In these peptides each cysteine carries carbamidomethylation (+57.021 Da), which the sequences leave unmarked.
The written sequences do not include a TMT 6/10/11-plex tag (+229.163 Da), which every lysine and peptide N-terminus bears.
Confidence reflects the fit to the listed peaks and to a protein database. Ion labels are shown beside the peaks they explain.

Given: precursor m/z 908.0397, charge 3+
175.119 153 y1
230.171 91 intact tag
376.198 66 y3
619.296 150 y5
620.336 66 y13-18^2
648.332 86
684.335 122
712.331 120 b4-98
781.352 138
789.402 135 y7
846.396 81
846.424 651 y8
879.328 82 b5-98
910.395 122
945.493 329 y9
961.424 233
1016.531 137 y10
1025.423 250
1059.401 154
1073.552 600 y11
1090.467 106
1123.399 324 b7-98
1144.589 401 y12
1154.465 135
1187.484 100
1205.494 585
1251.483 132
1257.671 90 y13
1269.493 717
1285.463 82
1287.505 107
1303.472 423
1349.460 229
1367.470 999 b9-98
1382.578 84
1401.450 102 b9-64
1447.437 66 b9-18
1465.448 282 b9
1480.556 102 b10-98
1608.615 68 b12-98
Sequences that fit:
* M[Oxidation]ES[Phospho]HS[Phospho]EDEDLAGAVGGLGWNSR (almost certain)
Error: -0.3 ppm
Organism: Homo sapiens
Observed mass: 2721.097 Da

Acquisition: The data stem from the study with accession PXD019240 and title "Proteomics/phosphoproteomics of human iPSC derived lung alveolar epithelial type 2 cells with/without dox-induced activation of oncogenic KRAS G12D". Origin (species): Homo sapiens. Sample details: strain: iPSC line with NKX2-1 GFP and SFTPC tdTomato reporters; material: iPSC-derived alveolar epithelial type 2 cells; genotype: doxycycline-inducible KRAS G12D in AAVS1; extract: phosphopeptide enrichment; tmt mix: doxycycline vs vehicle. Protease used: trypsin. For these measurements the instrument was Q Exactive HF-X. Fragments with a clear isotope pattern were recalculated as singly charged ions.